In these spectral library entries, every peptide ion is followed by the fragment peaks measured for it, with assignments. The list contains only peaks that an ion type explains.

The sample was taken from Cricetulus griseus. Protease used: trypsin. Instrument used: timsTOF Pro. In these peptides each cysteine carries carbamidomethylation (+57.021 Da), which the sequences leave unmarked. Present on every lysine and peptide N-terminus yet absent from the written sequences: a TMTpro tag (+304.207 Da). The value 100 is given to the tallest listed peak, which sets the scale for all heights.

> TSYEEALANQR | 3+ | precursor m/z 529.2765
  136.077=100% [imm. Y]
  175.120=19% [y1]
  406.264=13% [b1]
  465.304=9% [a2]
  488.258=22% [y4]
  493.296=33% [b2]
  601.340=33% [y5]
  628.362=17% [a3]
  656.355=21% [b3]
  672.374=19% [y6]
  785.408=18% [b4]
  801.418=8% [y7]
Confidence in the match: 99%